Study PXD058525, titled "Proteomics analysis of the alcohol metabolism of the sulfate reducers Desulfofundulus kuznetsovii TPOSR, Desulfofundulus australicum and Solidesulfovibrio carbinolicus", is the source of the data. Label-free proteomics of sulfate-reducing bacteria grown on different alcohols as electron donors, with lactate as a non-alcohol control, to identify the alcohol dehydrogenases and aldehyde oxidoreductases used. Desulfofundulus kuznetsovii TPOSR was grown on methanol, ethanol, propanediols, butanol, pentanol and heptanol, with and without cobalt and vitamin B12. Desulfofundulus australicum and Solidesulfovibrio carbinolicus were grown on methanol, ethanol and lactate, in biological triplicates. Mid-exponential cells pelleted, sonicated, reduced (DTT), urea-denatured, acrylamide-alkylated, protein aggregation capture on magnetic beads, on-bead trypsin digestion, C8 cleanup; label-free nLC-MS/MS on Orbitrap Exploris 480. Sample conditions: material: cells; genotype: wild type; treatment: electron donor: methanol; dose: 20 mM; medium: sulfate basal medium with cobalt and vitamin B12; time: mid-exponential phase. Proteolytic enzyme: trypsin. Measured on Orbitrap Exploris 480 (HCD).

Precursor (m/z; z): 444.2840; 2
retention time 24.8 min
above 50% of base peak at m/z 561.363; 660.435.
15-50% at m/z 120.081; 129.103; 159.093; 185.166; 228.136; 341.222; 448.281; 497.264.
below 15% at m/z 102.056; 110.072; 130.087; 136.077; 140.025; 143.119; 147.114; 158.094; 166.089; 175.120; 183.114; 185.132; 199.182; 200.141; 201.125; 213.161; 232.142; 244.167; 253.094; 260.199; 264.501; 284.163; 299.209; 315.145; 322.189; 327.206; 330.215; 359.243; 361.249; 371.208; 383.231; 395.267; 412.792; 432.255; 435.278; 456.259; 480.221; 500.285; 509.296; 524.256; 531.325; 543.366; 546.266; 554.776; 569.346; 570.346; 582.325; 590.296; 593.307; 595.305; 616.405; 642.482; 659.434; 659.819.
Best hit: GGIVLSTLK, very high, 99%
Bond coverage: 6 of 8; Stretches of unproven order: G1-I3
Peak annotations:
mz,ion
147.114,y1
260.199,y2
361.249,y3
448.281,y4
561.363,y5
660.435,y6
228.136,b3
327.206,b4
129.103,y1-H2O
130.087,y1-NH3
200.141,a3
299.209,a4
435.278,precursor-H2O++
183.114,int LS-H2O
185.166,int IV-CO
201.125,int LS
213.161,int IV